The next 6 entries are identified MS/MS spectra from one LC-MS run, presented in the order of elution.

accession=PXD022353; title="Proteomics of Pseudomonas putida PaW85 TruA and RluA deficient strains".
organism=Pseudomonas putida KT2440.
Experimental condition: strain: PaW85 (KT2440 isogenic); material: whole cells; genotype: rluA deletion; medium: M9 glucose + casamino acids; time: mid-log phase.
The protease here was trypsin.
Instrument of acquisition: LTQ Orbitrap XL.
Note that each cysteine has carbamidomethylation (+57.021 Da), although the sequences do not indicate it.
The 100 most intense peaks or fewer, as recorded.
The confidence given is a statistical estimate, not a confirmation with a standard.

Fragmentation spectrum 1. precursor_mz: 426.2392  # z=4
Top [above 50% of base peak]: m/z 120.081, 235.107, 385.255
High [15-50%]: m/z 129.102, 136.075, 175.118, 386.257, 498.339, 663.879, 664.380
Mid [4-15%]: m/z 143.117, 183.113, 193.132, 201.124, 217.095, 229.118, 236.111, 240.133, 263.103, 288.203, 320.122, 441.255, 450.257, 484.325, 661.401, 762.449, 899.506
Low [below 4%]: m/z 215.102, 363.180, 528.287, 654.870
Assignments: imm(F) 120.081; imm(Y) 136.075; y1 175.118; y3^2 193.132; a2 201.124; b2 229.118; int DF-CO 235.107; int DF-CO isotope 236.111; int DF 263.103; y2 288.203; int DFG 320.122; y3 385.255; y3 isotope 386.257; y7-H2O^2 441.255; y7^2 450.257; y4 498.339; y11-H2O^2 654.870; y5 661.401; y11^2 663.879; y11^2 isotope 664.380; y6 762.449; y7 899.506
Proposed peptide: LDFGIEKHTYLPIR
Match confidence: 99%
Theoretical neutral mass: 1700.9250 Da; Taxon: Pseudomonas putida; Order not fixed by the main ion series: L1-D2, G4-K7

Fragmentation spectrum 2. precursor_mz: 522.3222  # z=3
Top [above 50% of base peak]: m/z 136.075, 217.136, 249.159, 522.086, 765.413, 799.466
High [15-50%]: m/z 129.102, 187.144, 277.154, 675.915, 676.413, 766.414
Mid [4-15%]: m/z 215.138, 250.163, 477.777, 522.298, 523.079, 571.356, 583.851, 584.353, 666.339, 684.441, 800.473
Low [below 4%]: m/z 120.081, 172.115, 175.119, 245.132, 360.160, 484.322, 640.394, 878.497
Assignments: y1 175.119; a2 187.144; b2 215.138; y8^2 477.777; y10^2 583.851; y10^2 isotope 584.353; y11^2 640.394; y12^2 675.915; y12^2 isotope 676.413
Proposed peptide: TLAIVLPANLEVRR
Match confidence: 90%
Theoretical neutral mass: 1563.9461 Da; Taxon: Pseudomonas putida; Order not fixed by the main ion series: T1-L2, V5-L6, P7-R13
Another precursor seems to contribute: MIDLSPLVR, charge 2, m/z 522.30; its peaks: b2 245.132; b3 360.160; y4 484.322; y5 571.356; y6 684.441; y7 799.466

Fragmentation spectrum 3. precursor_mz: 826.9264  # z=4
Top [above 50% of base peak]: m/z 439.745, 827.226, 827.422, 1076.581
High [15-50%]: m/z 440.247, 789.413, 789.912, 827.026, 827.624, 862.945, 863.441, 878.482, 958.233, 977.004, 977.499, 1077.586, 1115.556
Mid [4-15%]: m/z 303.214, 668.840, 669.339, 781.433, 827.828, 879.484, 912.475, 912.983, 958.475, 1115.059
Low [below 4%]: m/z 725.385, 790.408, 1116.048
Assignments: y8^2 439.745; y8^2 isotope 440.247; b12^2 668.840; b12^2 isotope 669.339; b13^2 725.385; y7 781.433; b14^2 789.413; b14^2 isotope 789.912; b14^2 2nd isotope 790.408; b15^2 862.945; b15^2 isotope 863.441; y8 878.482; y8 isotope 879.484; b16^2 912.475; b16^2 isotope 912.983; b17^2 977.004; b17^2 isotope 977.499; y10 1076.581; y10 isotope 1077.586; b19^2 1115.059; b19^2 isotope 1115.556; b19^2 2nd isotope 1116.048
Proposed peptide: RIQFSQHGGPEVLQFVEFEPTPPGPQQVR
Match confidence: 90%
Theoretical neutral mass: 3303.6789 Da; Taxon: Pseudomonas putida; Order not fixed by the main ion series: R1-V12, F18-E19, P20-T21, P23-R29

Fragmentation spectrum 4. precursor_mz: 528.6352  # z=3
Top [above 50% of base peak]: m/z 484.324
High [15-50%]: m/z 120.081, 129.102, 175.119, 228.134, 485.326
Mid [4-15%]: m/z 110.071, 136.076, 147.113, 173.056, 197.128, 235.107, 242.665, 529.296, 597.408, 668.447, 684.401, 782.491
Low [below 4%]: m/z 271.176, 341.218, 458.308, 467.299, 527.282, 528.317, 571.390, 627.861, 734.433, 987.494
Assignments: imm(F) 120.081; y1 175.119; int PV 197.128; b2 228.134; y4^2 242.665; y2-NH3 271.176; b3 341.218; y4-NH3 467.299; y4 484.324; y4 isotope 485.326; y5 597.408; y6 668.447; y7 782.491; b9 987.494
Proposed peptide: LNLADFQNAIPVIR
Match confidence: 99%
Theoretical neutral mass: 1582.8831 Da; Taxon: Pseudomonas putida; Order not fixed by the main ion series: L1-N2, A4-Q7, P11-I13

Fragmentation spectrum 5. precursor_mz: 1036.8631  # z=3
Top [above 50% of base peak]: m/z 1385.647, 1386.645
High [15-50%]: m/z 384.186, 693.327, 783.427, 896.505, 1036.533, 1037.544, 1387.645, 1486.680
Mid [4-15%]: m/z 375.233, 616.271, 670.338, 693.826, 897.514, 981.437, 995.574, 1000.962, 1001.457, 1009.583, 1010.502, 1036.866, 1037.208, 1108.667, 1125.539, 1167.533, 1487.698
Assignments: y3 375.233; int PTAN 384.186; int PTANMT 616.271; b7 670.338; y11^2 693.327; y11^2 isotope 693.826; b8 783.427; b9 896.505; b9 isotope 897.514; y17^2 1000.962; y17^2 isotope 1001.457; b10 1009.583; y8 1010.502; precursor^3 1036.866; precursor^3 isotope 1037.208; precursor^3 2nd isotope 1037.544; b11 1108.667; y9 1125.539; y11 1385.647; y11 isotope 1386.645; y11 2nd isotope 1387.645; y12 1486.680
Proposed peptide: LALDGAELILVPTANMTPYDFTCQVTVR
Match confidence: 90%
Theoretical neutral mass: 3107.5671 Da; Taxon: Pseudomonas putida; Order not fixed by the main ion series: L1-E7, P12-M16, P18-Y19, F21-V25, T26-R28

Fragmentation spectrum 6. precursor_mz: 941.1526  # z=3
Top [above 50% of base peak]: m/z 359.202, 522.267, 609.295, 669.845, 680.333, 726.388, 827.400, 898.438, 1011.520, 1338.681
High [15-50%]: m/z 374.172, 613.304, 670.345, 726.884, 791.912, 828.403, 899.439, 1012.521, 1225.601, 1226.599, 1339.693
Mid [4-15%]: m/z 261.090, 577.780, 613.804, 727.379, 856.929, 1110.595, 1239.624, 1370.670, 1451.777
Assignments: int ME 261.090; y3 359.202; int LME 374.172; y4 522.267; y5 609.295; y6 680.333; y7 827.400; y7 isotope 828.403; y8 898.438; y8 isotope 899.439; y9 1011.520; y9 isotope 1012.521; y10 1110.595; b13 1225.601; b13 isotope 1226.599; y11 1239.624; b14 1338.681; b14 isotope 1339.693; y12 1370.670; b15 1451.777
Proposed peptide: GPPSSTVTQEGLAILMEVIAFASYPSR
Match confidence: 90%
Theoretical neutral mass: 2820.4368 Da; Taxon: Pseudomonas putida; Order not fixed by the main ion series: G1-A13, P25-R27